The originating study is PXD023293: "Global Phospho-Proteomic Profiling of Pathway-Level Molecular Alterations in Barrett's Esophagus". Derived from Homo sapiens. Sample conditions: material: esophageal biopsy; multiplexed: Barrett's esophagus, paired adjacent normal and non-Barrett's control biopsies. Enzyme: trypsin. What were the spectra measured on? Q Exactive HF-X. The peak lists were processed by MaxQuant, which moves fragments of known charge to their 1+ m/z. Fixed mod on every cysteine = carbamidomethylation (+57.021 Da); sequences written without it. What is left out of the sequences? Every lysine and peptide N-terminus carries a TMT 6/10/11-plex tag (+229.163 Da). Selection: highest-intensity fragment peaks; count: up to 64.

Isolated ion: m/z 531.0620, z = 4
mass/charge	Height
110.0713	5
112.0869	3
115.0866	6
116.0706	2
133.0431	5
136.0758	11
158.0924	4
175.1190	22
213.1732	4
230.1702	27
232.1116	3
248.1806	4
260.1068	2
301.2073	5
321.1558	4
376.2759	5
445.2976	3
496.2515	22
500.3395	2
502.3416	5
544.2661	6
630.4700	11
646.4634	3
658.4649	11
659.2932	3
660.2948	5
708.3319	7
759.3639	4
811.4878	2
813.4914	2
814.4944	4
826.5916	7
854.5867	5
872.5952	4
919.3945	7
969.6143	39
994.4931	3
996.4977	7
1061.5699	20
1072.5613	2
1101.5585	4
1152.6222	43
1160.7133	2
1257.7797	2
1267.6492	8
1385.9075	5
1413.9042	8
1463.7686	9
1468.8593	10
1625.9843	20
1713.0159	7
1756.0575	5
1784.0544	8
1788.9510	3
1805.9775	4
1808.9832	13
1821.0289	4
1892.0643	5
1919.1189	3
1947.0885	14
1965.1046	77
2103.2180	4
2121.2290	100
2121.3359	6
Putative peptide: AKPVN(+0.98)SKPDSAYR
Conf.: near certain, 99%
Alternative assignments: none found
Modifications: deamidation on N5
Formula: C86[13C]12H160N21[15N]3O27
Error: -0.4 ppm
Intensity explained: 61%
Backbone bonds with an ion: 9 of 12
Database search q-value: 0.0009
Source protein: Fatty acid CoA ligase Acsl3 (ACSL3, O95573)
Position in protein: 57-69
Precursor neutral mass: 2120.219 Da
Order not fixed by the main ion series: P3-V4, S6-K7, P8-D9
Assignments: [(112.0869, "Imm-R-NH3"), (136.0758, "Imm-Y"), (158.0924, "y1-NH3"), (175.1190, "y1"), (230.1702, "cleaved tag"), (301.2073, "b1"), (321.1558, "y2-NH3"), (445.2976, "int SK"), (496.2515, "y4"), (630.4700, "a2"), (658.4649, "b2"), (708.3319, "y6"), (813.4914, "b9²⁺"), (826.5916, "a4"), (854.5867, "b4"), (969.6143, "b5"), (1152.6222, "y8"), (1267.6492, "y9"), (1385.9075, "a7"), (1413.9042, "b7"), (1463.7686, "y11"), (1625.9843, "b9"), (1713.0159, "b10"), (1756.0575, "a11"), (1784.0544, "b11"), (1821.0289, "y12"), (2121.2290, "parent")]